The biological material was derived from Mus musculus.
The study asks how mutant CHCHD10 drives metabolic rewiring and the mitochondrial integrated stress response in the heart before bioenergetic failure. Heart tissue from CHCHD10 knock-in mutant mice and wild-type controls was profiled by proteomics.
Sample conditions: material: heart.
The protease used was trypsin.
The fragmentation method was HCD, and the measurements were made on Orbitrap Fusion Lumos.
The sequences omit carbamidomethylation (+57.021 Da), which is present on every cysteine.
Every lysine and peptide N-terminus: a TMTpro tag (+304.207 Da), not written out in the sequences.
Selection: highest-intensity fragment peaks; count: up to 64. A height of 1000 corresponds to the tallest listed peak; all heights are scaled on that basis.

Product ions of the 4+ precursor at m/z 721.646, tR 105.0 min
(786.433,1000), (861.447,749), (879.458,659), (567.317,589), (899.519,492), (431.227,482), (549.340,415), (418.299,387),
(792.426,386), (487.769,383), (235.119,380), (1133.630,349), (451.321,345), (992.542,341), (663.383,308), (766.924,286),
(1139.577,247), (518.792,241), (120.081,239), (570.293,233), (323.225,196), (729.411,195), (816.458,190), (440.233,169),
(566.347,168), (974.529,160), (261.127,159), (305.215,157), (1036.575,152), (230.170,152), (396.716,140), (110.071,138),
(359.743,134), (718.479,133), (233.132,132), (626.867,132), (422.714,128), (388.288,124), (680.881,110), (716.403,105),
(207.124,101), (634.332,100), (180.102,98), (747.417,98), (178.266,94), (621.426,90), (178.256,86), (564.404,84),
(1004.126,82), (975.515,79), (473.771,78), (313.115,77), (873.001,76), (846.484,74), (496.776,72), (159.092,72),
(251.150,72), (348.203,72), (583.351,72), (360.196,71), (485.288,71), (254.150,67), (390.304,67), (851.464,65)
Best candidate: LMNESLM[Oxidation]LVTALNPHIGYDK
Conf.: 0.99
Formula: C116[13C]14H213N27[15N]4O37S2
Explained intensity: 70%
Precursor neutral mass: 2882.555 Da
Order not fixed by the main ion series: L12-N13
Explained peaks:
110.071 → Imm-H
207.124 → int(PH-CO)
233.132 → int(LM[Oxidation]-CO)
235.119 → int(PH)
251.150 → int(HI)
261.127 → int(LM[Oxidation])
305.215 → tag ion
348.203 → int(PHI)
360.196 → int(M[Oxidation]LV)
390.304 → a1
418.299 → b1
451.321 → y1
518.792 → y6²⁺
549.340 → b2
566.347 → y2
567.317 → y7²⁺
663.383 → b3
680.881 → y9²⁺
716.403 → y10²⁺
729.411 → y3
766.924 → y11²⁺
786.433 → y4
792.426 → b4
816.458 → y12²⁺
851.464 → a5
861.447 → b5-H2O
873.001 → y13²⁺
879.458 → b5
899.519 → y5
974.529 → b6-H2O
975.515 → b6-NH3
992.542 → b6
1036.575 → y6
1133.630 → y7
1139.577 → b7